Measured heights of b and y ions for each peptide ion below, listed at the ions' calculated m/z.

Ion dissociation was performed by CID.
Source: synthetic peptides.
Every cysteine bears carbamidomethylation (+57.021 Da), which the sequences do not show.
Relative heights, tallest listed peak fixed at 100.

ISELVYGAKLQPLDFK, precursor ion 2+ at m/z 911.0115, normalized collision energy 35
1674.910 [4] = b15, 1527.842 [72] = b14, 1491.857 [2] = y13, 1412.815 [8] = b13, 1378.773 [21] = y12, 1299.731 [1] = b12, 1279.704 [100] = y11, 1202.678 [72] = b11,
1116.641 [87] = y10, 1074.619 [27] = b10, 1059.620 [21] = y9, 988.583 [33] = y8, 961.535 [5] = b9, 860.488 [38] = y7, 854.469 [14] = y15(2+), 837.959 [2] = b15(2+),
833.440 [11] = b8, 810.953 [11] = y14(2+), 764.424 [2] = b14(2+), 762.403 [3] = b7, 747.404 [8] = y6, 746.432 [21] = y13(2+), 705.382 [5] = b6, 689.890 [12] = y12(2+),
640.356 [13] = y11(2+), 619.345 [86] = y5, 601.843 [1] = b11(2+), 558.824 [1] = y10(2+), 542.318 [5] = b5, 522.292 [3] = y4, 443.250 [9] = b4, 409.208 [9] = y3,
330.166 [13] = b3, 294.181 [27] = y2

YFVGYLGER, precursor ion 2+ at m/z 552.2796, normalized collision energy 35
940.489 [3] = y8, 929.440 [1] = b8, 800.398 [2] = b7, 793.420 [100] = y7, 743.376 [11] = b6, 694.352 [71] = y6, 637.330 [12] = y5, 630.292 [8] = b5,
474.267 [17] = y4, 470.748 [1] = y8(2+), 467.229 [4] = b4, 410.207 [18] = b3, 397.214 [5] = y7(2+), 361.183 [16] = y3, 311.139 [58] = b2, 304.162 [2] = y2

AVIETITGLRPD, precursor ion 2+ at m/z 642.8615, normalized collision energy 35
1054.625 [100] = b10, 1001.526 [2] = y9, 898.524 [21] = b9, 872.484 [4] = y8, 785.440 [3] = b8, 771.436 [5] = y7, 728.419 [8] = b7, 658.352 [17] = y6,
627.371 [7] = b6, 576.343 [3] = b11(2+), 557.809 [6] = y10(2+), 557.304 [20] = y5, 527.816 [36] = b10(2+), 514.287 [4] = b5, 500.283 [5] = y4, 413.239 [2] = b4,
387.199 [28] = y3, 231.098 [34] = y2